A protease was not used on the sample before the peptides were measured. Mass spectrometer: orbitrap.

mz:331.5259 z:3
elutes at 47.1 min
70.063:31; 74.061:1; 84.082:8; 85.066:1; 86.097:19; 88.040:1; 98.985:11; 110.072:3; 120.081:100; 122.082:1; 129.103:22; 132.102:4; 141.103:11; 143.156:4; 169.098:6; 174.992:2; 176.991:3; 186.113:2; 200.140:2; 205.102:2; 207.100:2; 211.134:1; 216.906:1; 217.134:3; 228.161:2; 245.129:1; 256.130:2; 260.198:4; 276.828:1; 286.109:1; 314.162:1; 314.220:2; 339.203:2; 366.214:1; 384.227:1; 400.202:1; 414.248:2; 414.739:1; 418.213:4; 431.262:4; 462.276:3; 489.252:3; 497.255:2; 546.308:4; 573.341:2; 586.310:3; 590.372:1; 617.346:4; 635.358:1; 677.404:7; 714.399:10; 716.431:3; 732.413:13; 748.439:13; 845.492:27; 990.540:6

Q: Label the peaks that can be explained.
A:
84.08 → imm(K-17)
86.10 → imm(L/I)
120.08 → imm(F)
132.10 → y1
141.10 → int PA-28
169.10 → int PA
200.14 → int AK
217.13 → a2
245.13 → b2
256.13 → int PAS
260.20 → y2
339.20 → y6^2
366.21 → y7-17^2
384.23 → int PASK
414.25 → y8-18^2
414.74 → y8-17^2
418.21 → int ASKM
462.28 → y4
573.34 → y5-17
590.37 → y5
677.40 → y6
748.44 → y7
845.49 → y8

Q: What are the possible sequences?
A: FPASKMAKL
Assignment confidence: 99%
Next best: -

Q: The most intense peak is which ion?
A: m/z 120.081 is imm(F): the immonium ion of phenylalanine.

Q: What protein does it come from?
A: PH domain leucine-rich repeat-containing protein phosphatase 1 (PHLPP1, O60346), residues 1051 to 1059.

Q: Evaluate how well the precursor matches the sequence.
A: Calculated m/z: 331.5248; error: +3.4 ppm.

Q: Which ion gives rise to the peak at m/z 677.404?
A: m/z 677.404 represents y6, namely the last 6 residues (SKMAKL), charge 1+.